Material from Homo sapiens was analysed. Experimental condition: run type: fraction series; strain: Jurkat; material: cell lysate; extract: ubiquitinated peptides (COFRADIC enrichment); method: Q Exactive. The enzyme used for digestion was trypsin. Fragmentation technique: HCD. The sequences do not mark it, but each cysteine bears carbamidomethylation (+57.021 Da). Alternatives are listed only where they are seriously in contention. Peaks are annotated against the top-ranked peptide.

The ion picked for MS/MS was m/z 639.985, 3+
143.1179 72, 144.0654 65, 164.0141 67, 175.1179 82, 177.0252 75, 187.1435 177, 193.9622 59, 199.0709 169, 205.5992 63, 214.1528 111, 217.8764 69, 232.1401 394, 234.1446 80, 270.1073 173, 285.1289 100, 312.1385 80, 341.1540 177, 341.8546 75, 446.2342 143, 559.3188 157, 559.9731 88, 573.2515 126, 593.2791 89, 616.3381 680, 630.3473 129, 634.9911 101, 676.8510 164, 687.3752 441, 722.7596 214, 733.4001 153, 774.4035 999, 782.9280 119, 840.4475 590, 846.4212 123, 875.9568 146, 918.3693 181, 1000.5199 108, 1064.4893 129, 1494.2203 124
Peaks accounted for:
175.1179,y1
199.0709,b2-H2O
232.1401,y2
270.1073,b3-H2O
446.2342,y4
559.3188,y5
573.2515,b6
616.3381,y6
687.3752,y7
774.4035,y8
918.3693,b9
Likeliest peptide: DTAEGVSQ(deam)ELISAGLVDGR [0.99]
Mods: deamidation on Q8; Formula: C79H132N22O33; Matched intensity: 50%; Protein match: Serine/threonine-protein kinase OSR1 (OXSR1, O95747); Measured neutral mass: 1916.933 Da; Residues whose order the peaks leave open: D1-V6, S7-E9, V16-D17